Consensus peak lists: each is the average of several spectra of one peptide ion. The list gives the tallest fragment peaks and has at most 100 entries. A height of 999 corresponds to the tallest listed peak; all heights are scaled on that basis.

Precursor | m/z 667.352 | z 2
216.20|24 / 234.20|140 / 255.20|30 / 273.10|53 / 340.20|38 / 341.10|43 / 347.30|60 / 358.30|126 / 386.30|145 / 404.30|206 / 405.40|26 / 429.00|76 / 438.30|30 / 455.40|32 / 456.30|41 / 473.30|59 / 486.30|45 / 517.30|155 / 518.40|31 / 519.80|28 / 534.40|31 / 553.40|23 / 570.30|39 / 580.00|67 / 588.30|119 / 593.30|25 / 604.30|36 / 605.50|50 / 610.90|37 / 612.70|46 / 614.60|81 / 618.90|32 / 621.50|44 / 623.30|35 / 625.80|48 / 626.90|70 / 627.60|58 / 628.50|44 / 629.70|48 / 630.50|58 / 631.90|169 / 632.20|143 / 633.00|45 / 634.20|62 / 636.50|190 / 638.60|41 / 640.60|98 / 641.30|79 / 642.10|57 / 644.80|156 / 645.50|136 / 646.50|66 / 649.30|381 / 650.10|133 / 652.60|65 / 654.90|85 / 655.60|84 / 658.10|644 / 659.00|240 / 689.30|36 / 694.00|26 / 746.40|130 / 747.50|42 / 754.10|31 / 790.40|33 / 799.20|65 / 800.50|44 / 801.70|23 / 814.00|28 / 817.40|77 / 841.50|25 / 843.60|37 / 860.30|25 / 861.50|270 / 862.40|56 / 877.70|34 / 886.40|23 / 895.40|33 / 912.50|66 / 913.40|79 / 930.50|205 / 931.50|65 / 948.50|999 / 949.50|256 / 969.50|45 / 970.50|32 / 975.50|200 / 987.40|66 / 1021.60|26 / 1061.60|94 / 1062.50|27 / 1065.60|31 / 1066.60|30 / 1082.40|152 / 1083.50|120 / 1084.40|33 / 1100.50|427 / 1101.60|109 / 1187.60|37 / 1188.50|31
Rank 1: GTNISDTQIGISK
Assignment confidence: confident, 99%
Formula: C55H96N16O22 | Calculated mass: 1332.6885 Da | Protein: Protein transport protein sec23-2 (sec232, O94672) | Location: 430-442 | Stretches of unproven order: G1-N3
Peak identities:
  216.20 y2-H2O
  234.20 y2
  255.20 b3-H2O
  273.10 b3
  347.30 y3
  358.30 a4
  386.30 b4 or y4-H2O
  404.30 y4
  405.40 y4 iso1
  456.30 b5-NH3
  473.30 b5
  517.30 y5
  518.40 y5 iso1
  570.30 b6-H2O
  588.30 b6
  645.50 y6
  646.50 y6 iso1
  658.10 precursor-H2O^2
  689.30 b7
  746.40 y7
  747.50 y7 iso1
  817.40 b8
  861.50 y8
  862.40 y8 iso1
  912.50 b9-H2O
  913.40 b9-NH3
  930.50 b9
  948.50 y9
  949.50 y9 iso1
  969.50 b10-H2O
  1061.60 y10
  1062.50 y10 iso1
  1100.50 b11
  1101.60 b11 iso1
  1187.60 b12
  1188.50 b12 iso1

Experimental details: Sample source (organism): Schizosaccharomyces pombe. Peptides were fragmented with CID. MS2 resolution: low (0.5 m/z tolerance).